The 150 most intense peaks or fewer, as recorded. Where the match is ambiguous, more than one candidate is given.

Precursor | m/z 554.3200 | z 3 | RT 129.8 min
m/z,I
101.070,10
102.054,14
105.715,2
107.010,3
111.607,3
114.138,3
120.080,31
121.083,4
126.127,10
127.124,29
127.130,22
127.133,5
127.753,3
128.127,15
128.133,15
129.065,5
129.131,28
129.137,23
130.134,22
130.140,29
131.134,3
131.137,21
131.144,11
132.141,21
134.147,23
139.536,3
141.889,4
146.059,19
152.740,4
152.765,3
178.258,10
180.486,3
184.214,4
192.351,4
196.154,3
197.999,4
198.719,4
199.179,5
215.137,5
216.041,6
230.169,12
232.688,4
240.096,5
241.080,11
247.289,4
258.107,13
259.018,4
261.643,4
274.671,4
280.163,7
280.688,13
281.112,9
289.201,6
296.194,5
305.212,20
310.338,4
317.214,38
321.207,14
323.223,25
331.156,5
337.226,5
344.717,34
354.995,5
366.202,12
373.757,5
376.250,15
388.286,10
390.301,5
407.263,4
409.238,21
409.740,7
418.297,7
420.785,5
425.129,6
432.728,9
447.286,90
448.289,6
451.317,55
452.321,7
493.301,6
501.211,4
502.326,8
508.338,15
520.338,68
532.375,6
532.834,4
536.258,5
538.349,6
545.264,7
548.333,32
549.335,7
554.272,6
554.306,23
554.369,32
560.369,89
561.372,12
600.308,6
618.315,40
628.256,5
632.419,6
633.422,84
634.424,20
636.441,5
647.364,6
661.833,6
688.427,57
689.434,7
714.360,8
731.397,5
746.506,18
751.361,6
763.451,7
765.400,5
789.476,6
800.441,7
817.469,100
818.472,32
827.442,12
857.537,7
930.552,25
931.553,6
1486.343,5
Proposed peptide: (+304.21)-AALQELLS(+79.97)K(+304.21)
Conf.: 99%
Other contenders: n/a
Modified residues: a TMTpro tag on the N-terminus, phosphorylation on S8 and a TMTpro tag on K9
Error: -4.6 ppm
Share of listed intensity explained: 65%
Bonds covered: 8 of 8
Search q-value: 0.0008
Precursor neutral mass: 1659.938 Da
Fragment matches:
101.070: immonium Q
102.054: immonium E
126.127: reporter
127.124: reporter
127.130: reporter
127.133: reporter
128.127: reporter
128.133: reporter
129.131: reporter
129.137: reporter
130.134: reporter
130.140: reporter
131.134: reporter
131.137: reporter
131.144: reporter
132.141: reporter
134.147: reporter
240.096: QE-H2O internal
258.107: QE internal
305.212: tag ion
317.214: y3-H3PO4++
366.202: y3++
373.757: y4-H3PO4++
376.250: b1
447.286: b2
448.289: b2 iso1
451.317: y1
452.321: y1 iso1
520.338: y2-H3PO4
532.375: a3
560.369: b3
561.372: b3 iso1
600.308: y2-H2O
618.315: y2
633.422: y3-H3PO4
634.424: y3-H3PO4 iso1
688.427: b4
689.434: b4 iso1
731.397: y3
746.506: y4-H3PO4
789.476: a5
800.441: b5-NH3
817.469: b5
818.472: b5 iso1
930.552: b6
931.553: b6 iso1

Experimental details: The sample: fraction: 6. The peptides come from proteins digested with trypsin. MS2 fragmentation method: HCD.